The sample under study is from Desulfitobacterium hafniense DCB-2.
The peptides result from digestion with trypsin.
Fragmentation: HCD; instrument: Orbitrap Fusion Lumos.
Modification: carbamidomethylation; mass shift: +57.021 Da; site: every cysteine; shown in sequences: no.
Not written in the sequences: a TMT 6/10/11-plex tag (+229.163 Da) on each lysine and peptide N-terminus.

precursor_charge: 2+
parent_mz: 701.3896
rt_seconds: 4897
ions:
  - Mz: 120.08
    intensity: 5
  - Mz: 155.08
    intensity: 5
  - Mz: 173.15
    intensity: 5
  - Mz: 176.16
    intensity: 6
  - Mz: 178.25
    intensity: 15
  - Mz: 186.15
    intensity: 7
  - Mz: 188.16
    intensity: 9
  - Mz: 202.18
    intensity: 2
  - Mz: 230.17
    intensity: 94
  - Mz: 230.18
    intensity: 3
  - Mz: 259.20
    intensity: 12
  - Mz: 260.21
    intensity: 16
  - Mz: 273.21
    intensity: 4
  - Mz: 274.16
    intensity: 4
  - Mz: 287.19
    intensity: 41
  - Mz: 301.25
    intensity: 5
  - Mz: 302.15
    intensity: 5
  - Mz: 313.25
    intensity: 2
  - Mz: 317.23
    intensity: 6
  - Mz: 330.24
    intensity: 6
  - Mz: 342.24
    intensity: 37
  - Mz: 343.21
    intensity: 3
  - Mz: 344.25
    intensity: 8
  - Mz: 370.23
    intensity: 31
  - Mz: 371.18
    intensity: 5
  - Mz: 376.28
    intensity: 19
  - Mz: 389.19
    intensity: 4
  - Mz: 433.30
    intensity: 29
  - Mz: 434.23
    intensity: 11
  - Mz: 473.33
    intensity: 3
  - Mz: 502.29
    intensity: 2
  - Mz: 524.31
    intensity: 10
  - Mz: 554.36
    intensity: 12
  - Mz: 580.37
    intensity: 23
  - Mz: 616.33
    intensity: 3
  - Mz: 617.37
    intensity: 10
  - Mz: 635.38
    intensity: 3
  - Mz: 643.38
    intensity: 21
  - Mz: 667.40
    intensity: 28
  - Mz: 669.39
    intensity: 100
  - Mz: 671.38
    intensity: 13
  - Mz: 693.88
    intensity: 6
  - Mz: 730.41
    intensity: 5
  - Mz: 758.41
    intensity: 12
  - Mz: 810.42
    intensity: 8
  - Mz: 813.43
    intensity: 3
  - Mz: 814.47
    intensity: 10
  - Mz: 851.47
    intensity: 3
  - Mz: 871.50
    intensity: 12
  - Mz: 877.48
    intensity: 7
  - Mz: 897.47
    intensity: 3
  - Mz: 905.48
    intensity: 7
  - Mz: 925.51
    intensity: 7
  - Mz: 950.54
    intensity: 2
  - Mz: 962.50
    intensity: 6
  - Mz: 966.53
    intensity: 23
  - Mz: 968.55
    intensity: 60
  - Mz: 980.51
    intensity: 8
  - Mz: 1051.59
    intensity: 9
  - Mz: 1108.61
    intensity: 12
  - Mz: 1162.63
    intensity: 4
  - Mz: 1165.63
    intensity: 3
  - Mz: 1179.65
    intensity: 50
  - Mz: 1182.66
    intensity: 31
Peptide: GM[Oxidation]PGFSFGK (0.99)
Modifications: oxidation on M2
Elemental formula: C59[13C]8H102N12[15N]2O16S
Monoisotopic mass: 1400.7528 Da
Precursor error: +8.4 ppm
Bond coverage: 8 of 8
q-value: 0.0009
Protein: Acyl-CoA dehydrogenase domain protein (Dhaf_2863, B8FXG7)
Species: Desulfitobacterium hafniense
Observed mass: 1400.765 Da
Interpreted peaks:
376.28	y1 +K
433.30	y2 +G
580.37	y3 +F
667.40	y4 +S
814.47	y5 +F
871.50	y6 +G
968.55	y7 +P
287.19	b1 +G
434.23	b2 +M[Oxidation]
950.54	y7-H2O
1051.59	y8-CH4SO
370.23	b2-CH4SO
524.31	b4-CH4SO
671.38	b5-CH4SO
758.41	b6-CH4SO
905.48	b7-CH4SO
962.50	b8-CH4SO
259.20	a1
669.39	prec-CH4SO²⁺
302.15	internal-PGF
389.19	internal-PGFS
120.08	imm F
230.17	tag ion